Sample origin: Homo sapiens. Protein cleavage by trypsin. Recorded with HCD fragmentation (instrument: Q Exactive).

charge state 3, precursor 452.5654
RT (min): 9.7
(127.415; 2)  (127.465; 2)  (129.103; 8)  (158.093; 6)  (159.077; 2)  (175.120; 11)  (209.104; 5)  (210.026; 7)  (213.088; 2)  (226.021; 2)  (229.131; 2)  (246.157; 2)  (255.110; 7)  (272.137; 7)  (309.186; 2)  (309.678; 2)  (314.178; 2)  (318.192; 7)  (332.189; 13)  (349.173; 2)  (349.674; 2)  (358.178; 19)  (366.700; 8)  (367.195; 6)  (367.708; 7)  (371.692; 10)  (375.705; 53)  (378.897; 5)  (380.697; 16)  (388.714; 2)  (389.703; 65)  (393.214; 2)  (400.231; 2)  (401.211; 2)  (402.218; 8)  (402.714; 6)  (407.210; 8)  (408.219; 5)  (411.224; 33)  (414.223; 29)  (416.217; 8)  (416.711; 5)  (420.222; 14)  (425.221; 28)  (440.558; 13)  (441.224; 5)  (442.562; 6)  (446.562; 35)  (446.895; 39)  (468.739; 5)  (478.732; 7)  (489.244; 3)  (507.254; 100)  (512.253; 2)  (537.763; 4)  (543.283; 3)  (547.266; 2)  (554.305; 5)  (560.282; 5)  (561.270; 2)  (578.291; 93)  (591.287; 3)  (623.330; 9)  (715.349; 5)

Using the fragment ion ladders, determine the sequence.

Precursor m/z 452.5654, charge 3+, neutral mass 1354.674 Da.

y ladder from the C-terminus, baseline water + proton = 19.018:
y1 175.120: +156.102 = R
y2 246.157: +71.037 = A
y4 420.222: +174.065 = a mass that would fit S + S
y5 507.254: +87.032 = S
y6 578.291: +71.037 = A
y7 715.349: +137.058 = H
Difference between MH+ and the last y ion: 640.33 = a gap of unknown composition

b ions read from the N-terminal end; the starting point is a proton (1.007):
b2 272.137: +271.130 = possibly D + R (order not shown)
b3 400.231: +128.094 = K
b5 554.305: +154.074 = possibly G + P (order not shown)

Across the two ladders, b 554.305 to the complement of y 715.349: 87.03 = S

The steps fix <gap 271.130>K<gap 154.074>SHAS<gap 174.065>AR, where a mass stands for residues that they leave open.

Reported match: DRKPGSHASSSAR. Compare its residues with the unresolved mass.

The gap of 271.130 is DR, calculated 271.128.
The gap of 154.074 is PG, calculated 154.074.
The gap of 174.065 is SS, calculated 174.064.
Calculated mass 1354.670 Da; observed 1354.674 Da.

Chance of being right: 0.99
Fragment ions:
- y1-NH3, 158.093
- internal AS, 159.077
- y1, 175.120
- internal HA, 209.104
- y2-NH3, 229.131
- y2, 246.157
- b2-NH3, 255.110
- b2, 272.137
- y7-H2O++, 349.173
- y7++, 358.178
- b7-H2O++, 380.697
- b7++, 389.703
- b3, 400.231
- y12+++, 414.223
- b8-H2O++, 416.217
- b8-NH3++, 416.711
- y4, 420.222
- b8++, 425.221
- precursor-H2O+++, 446.562
- precursor-H2O+++ isotope, 446.895
- b9++, 468.739
- y10++, 478.732
- y5-H2O, 489.244
- y5, 507.254
- b10++, 512.253
- b5, 554.305
- y6-H2O, 560.282
- y6-NH3, 561.270
- y6, 578.291
- b12++, 591.287
- b6-H2O, 623.330
- y7, 715.349